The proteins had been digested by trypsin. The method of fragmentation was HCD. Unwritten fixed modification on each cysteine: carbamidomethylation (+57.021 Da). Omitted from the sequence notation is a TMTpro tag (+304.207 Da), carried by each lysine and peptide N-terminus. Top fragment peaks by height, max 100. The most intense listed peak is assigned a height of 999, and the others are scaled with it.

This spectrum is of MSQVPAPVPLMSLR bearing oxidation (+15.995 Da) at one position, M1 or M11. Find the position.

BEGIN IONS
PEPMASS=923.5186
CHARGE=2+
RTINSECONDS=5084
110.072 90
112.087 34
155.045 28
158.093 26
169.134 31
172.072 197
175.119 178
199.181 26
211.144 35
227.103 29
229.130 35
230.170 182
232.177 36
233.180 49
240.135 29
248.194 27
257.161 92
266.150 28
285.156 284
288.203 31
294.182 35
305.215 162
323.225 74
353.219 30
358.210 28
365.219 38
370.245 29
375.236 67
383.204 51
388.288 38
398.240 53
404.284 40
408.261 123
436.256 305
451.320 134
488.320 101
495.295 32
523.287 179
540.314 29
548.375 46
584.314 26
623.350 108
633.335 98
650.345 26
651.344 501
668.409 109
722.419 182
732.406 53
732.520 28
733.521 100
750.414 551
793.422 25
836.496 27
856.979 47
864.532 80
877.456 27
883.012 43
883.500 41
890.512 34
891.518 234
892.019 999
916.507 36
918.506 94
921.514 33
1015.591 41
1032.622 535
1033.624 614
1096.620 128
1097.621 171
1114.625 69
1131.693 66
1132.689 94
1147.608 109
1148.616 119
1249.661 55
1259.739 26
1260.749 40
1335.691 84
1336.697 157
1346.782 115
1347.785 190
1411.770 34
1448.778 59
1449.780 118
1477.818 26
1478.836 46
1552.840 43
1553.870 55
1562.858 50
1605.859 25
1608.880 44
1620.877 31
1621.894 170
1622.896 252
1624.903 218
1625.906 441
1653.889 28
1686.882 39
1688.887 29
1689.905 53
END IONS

b1 at 436.256, b3 at 651.344 and b4 at 750.414 can be matched with the modification on M11, but not with it on M1. The modification is assigned to M11: MSQVPAPVPLM[Oxidation]SLR.

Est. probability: 0.98
Ion assignments: 112.087: imm(R-NH3); 158.093: y1-NH3; 175.119: y1; 266.150: internal PAP; 288.203: y2; 294.182: internal PVP; 305.215: cleaved tag; 358.210: y3-NH3; 365.219: internal VPAP; 375.236: y3; 408.261: a1; 436.256: b1; 495.295: a2; 523.287: b2; 623.350: a3; 633.335: b3-H2O; 651.344: b3; 668.409: y6-CH4SO; 722.419: a4; 732.406: y6; 750.414: b4; 864.532: y8-CH4SO; 890.512: a6; 891.518: parent-CH4SO++; 918.506: b6; 1032.622: y10-CH4SO; 1033.624: y10-CH4SO 13C; 1096.620: y10; 1097.621: y10 13C; 1114.625: b8; 1131.693: y11-CH4SO; 1346.782: y13-CH4SO; 1347.785: y13-CH4SO 13C; 1653.889: b13-H2O